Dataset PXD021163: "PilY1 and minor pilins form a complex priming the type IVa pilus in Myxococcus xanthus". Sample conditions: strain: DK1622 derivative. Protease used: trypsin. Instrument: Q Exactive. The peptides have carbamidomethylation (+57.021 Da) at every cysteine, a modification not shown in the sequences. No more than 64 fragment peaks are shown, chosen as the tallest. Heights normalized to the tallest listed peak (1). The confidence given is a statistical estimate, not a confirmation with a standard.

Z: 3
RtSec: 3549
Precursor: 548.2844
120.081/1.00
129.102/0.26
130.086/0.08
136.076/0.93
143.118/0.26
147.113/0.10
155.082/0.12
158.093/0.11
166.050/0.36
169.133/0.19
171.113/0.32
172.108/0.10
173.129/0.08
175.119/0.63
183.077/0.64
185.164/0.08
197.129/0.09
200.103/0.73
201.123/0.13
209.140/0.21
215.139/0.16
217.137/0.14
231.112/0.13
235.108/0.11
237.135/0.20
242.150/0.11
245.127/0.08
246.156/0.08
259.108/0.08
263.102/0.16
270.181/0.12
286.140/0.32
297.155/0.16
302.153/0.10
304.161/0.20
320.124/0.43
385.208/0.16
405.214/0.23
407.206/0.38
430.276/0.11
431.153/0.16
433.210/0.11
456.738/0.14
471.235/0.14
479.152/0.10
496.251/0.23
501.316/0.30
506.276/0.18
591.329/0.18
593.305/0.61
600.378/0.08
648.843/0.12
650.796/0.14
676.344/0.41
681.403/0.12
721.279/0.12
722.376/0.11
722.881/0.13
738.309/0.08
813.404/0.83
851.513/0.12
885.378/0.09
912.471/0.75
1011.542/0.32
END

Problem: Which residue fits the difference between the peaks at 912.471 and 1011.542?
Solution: Peak-to-peak difference 99.071; matches valine (V), residue mass 99.068.

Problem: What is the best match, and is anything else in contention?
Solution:
#1 AQFDGLVVHCEVLR - very strong, 99%

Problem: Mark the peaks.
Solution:
120.081  immonium F
143.118  internal GL-CO
158.093  y1-NH3
171.113  internal GL
172.108  a2
175.119  y1
183.077  b2-NH3
200.103  b2
209.140  internal VH-CO
235.108  internal FD-CO
237.135  internal VH
263.102  internal FD
270.181  internal GLV
286.140  internal DGL
320.124  internal FDG
385.208  internal DGLV
407.206  y6^2+
433.210  internal FDGL
456.738  y7^2+
506.276  y8^2+
591.329  y10^2+
648.843  y11^2+
676.344  y5
722.376  y12^2+
722.881  y12^2+ 13C
813.404  y6
912.471  y7
1011.542  y8
Probably mixed in: QDDHLEFYPSFSR, charge 3, m/z 547.58; its peaks: y4 496.251, y5 593.305, b6 738.309, b7 885.378